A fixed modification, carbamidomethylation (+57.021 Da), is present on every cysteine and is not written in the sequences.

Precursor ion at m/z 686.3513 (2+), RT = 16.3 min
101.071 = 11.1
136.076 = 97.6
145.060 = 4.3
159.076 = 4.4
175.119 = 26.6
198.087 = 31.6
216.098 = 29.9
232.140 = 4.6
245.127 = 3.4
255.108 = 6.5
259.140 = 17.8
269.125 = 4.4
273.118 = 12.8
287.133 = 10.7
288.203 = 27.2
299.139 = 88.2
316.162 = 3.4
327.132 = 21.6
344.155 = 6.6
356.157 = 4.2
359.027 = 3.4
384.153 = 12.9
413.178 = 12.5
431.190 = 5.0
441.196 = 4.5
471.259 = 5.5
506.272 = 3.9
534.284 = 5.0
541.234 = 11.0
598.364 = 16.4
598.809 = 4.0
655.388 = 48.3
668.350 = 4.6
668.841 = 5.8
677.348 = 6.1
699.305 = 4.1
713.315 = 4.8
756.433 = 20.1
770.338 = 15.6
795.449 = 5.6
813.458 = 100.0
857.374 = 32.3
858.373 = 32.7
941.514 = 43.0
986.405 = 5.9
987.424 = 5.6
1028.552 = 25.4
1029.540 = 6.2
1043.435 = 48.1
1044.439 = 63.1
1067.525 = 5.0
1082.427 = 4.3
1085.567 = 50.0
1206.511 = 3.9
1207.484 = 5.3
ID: ASGAGSQGTGPNVIR
Confidence in the match: high, 99%
PTMs: none
Elemental formula: C55H94N20O21
Share of listed intensity explained: 54%
Cleavages seen: 11 of 14
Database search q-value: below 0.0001
Source protein: Large proline-rich protein BAG6 (NEZAVI_LOCUS610, A0A9P0DZU6)
Position in protein: 635-649
Taxon: Nezara viridula
Neutral mass: 1370.688 Da
Residues the ladder does not order: A1-S2, P11-V13
Explained peaks:
175.119	y1
288.203	y2
598.364	y5
655.388	y6
756.433	y7
813.458	y8
941.514	y9
471.259	y9²⁺
1028.552	y10
1085.567	y11
159.076	b2
216.098	b3
287.133	b4
344.155	b5
431.190	b6
795.449	y8-H2O
506.272	y10-NH3²⁺
534.284	y11-H2O²⁺
598.809	y13-NH3²⁺
198.087	b3-H2O
269.125	b4-H2O
413.178	b6-H2O
541.234	b7-H2O
699.305	b9-H2O
259.140	a4
316.162	a5
677.348	p-H2O²⁺
145.060	int SG
255.108	int GSQ-H2O
273.118	int GSQ
101.071	imm(Q)
Probable co-eluting peptide: YYGESGGSSSYGR, charge 2, m/z 685.28; its peaks: y2 232.140, b2 327.132, b3 384.153, y7 713.315, y8 770.338, y9 857.374, y11 1043.435

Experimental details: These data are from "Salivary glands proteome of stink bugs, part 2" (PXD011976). Sample organism: Nezara viridula. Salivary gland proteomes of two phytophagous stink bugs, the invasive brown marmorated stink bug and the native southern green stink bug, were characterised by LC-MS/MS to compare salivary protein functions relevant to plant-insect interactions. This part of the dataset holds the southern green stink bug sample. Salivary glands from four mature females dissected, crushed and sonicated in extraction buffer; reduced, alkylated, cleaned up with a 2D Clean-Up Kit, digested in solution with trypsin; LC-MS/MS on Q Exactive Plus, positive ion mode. Sample conditions: material: salivary glands; sex and stage: mature female; extract: soluble protein extract, trypsin digest. Protease for the digest: trypsin. Mass spectrometer used: Q Exactive Plus.